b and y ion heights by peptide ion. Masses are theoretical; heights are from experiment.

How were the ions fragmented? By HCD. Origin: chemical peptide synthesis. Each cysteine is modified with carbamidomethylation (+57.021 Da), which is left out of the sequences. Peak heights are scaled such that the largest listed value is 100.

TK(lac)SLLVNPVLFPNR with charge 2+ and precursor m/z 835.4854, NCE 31
302.171, 100 <b2>
956.531, 86 <y8>
842.488, 66 <y7>
646.367, 52 <y5>
175.119, 51 <y1>
533.283, 49 <y4>
1055.600, 43 <y9>
1368.800, 42 <y12>
389.203, 30 <b3>
502.287, 28 <b4>
386.215, 23 <y3>
1168.684, 21 <y10>
1281.768, 10 <y11>
714.440, 5 <b6>
615.371, 2 <b5>

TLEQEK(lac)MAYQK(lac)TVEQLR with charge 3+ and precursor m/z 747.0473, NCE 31
175.119, 100 <y1>
215.139, 83 <b2>
745.420, 78 <y6>
545.304, 74 <y4>
945.536, 72 <y7>
644.373, 40 <y5>
416.262, 36 <y3>
288.203, 28 <y2>
1073.595, 25 <y8>
502.242, 23 <b8++>
344.182, 19 <b3>
373.214, 14 <y6++>
401.203, 13 <b6++>
618.833, 11 <y9++>
537.301, 6 <y8++>
801.399, 6 <b6>
932.439, 5 <b7>
1236.658, 5 <y9>
1033.012, 4 <b16++>
1294.598, 3 <b10>
654.351, 3 <y10++>

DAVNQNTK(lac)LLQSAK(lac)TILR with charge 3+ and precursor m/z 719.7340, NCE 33
860.520, 100 <y7>
988.579, 83 <y8>
175.119, 71 <y1>
1101.663, 34 <y9>
773.488, 32 <y6>
702.451, 29 <y5>
288.203, 28 <y2>
187.071, 27 <b2>
502.335, 22 <y4>
1214.747, 16 <y10>
286.140, 14 <b3>
1056.532, 11 <b9>
743.332, 10 <b7>

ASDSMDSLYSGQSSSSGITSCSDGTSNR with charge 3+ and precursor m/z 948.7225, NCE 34
1084.432, 100 <y10>
983.385, 77 <y9>
534.263, 56 <y5>
175.119, 52 <y1>
896.353, 38 <y8>
736.322, 35 <y7>
1254.538, 25 <y12>
1341.570, 20 <y13>
649.290, 18 <y6>
376.194, 15 <y3>
1428.602, 15 <y14>
807.319, 14 <b8>

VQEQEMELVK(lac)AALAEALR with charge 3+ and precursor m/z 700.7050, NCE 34
814.478, 100 <y8>
743.441, 85 <y7>
559.320, 70 <y5>
1014.594, 64 <y9>
672.404, 57 <y6>
280.164, 55 <y5++>
175.119, 34 <y1>
488.283, 29 <y4>
1086.514, 27 <b9>
228.134, 27 <b2>
987.445, 24 <b8>
359.240, 20 <y3>
874.361, 19 <b7>
1113.663, 10 <y10>
745.319, 10 <b6>
614.278, 8 <b5>
288.203, 8 <y2>
643.818, 7 <b10++>
357.177, 7 <b3>
507.801, 7 <y9++>
485.235, 4 <b4>
1226.747, 4 <y11>
557.335, 3 <y10++>

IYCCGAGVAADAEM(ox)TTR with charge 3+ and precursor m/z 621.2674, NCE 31
839.356, 100 <y7>
653.292, 66 <y5>
175.119, 49 <y1>
524.250, 48 <y4>
277.155, 46 <b2>
724.329, 45 <y6>
981.431, 38 <y9>
910.393, 33 <y8>
377.214, 33 <y3>
455.700, 24 <y8++>
276.167, 6 <y2>
491.219, 5 <y9++>
362.668, 5 <y6++>
1137.521, 4 <y11>
1080.499, 3 <y10>
1265.579, 2 <y13>

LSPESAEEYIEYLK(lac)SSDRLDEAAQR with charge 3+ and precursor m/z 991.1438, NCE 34
175.119, 100 <y1>
1273.106, 92 <y21++>
1229.590, 76 <y20++>
1065.029, 50 <y17++>
926.955, 42 <y15++>
958.506, 35 <y8>
983.497, 33 <y16++>
574.294, 33 <y5>
862.434, 31 <y14++>
201.123, 29 <b2>

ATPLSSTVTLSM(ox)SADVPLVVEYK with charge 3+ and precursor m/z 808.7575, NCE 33
847.492, 100 <y7>
1061.588, 31 <y9>
538.287, 25 <y4>
310.176, 22 <y2>
1219.657, 19 <y11>
946.561, 15 <y8>
637.356, 15 <y5>
439.219, 14 <y3>
424.250, 14 <y7++>
1132.625, 14 <y10>
173.092, 10 <b2>
147.113, 8 <y1>
750.440, 6 <y6>
757.409, 5 <b8>
270.145, 5 <b3>
383.229, 4 <b4>
1453.724, 4 <y13>
470.261, 4 <b5>
1058.573, 2 <b11>
1366.692, 2 <y12>
1667.856, 2 <y15>
858.457, 2 <b9>
971.541, 1 <b10>
1566.808, 1 <y14>
658.341, 1 <b7>
531.297, 1 <y9++>
473.784, 1 <y8++>

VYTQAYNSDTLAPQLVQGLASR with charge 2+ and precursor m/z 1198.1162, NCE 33
1068.616, 100 <y10>
1139.653, 42 <y11>
1353.785, 17 <y13>
1669.887, 16 <y16>
631.352, 14 <y6>
1252.737, 13 <y12>
1555.844, 12 <y15>
730.421, 11 <y7>
1832.950, 10 <y17>
503.294, 10 <y5>
1468.812, 9 <y14>
263.139, 9 <b2>
333.188, 7 <y3>
563.282, 6 <b5>
843.505, 6 <y8>
175.119, 6 <y1>
262.151, 5 <y2>
364.187, 4 <b3>
1903.987, 3 <y18>
446.272, 2 <y4>

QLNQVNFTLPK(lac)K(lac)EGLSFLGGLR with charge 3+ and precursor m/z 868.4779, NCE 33
1048.579, 100 <y10>
773.435, 90 <y13++>
919.536, 85 <y9>
1545.864, 77 <y13>
1248.695, 72 <y11>
749.430, 68 <y7>
175.119, 49 <y1>
402.246, 31 <y4>
662.398, 23 <y6>
515.330, 23 <y5>
242.150, 20 <b2>
1058.563, 20 <b9>
356.193, 16 <b3>
862.515, 15 <y8>
288.203, 14 <y2>
583.320, 13 <b5>
1448.811, 11 <y12>
945.479, 11 <b8>
697.363, 9 <b6>
778.428, 8 <b12++>
844.431, 8 <b7>
484.251, 8 <b4>
829.977, 7 <y14++>
345.224, 6 <y3>

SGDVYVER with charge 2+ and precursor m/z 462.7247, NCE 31
175.119, 100 <y1>
566.293, 32 <y4>
260.088, 27 <b3>
145.061, 17 <b2>
780.389, 14 <y6>
665.362, 14 <y5>
403.230, 13 <y3>
304.162, 8 <y2>
837.410, 5 <y7>
359.156, 4 <b4>
333.184, 2 <y5++>
522.219, 1 <b5>
621.288, 1 <b6>

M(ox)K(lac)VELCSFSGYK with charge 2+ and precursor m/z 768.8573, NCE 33
348.159, 100 <b2>
447.227, 72 <b3>
454.230, 51 <y4>
147.113, 50 <y1>
688.330, 40 <y6>
367.198, 29 <y3>
310.176, 28 <y2>
576.270, 22 <b4>
601.298, 18 <y5>

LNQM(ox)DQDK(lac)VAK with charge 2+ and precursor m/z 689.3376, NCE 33
875.447, 100 <y7>
218.150, 95 <y2>
1022.482, 70 <y8>
147.113, 47 <y1>
632.361, 47 <y5>
228.134, 45 <b2>
517.334, 44 <y4>
760.420, 41 <y6>
317.218, 40 <y3>
1150.541, 32 <y9>
356.193, 28 <b3>
575.774, 15 <y9++>
503.228, 11 <b4>
632.796, 9 <y10++>
1160.525, 6 <b9>
1264.584, 6 <y10>
511.745, 6 <y8++>
861.341, 5 <b7>
618.255, 5 <b5>
1061.457, 4 <b8>
580.766, 4 <b9++>
1231.562, 2 <b10>
531.232, 2 <b8++>
746.314, 2 <b6>
438.227, 1 <y7++>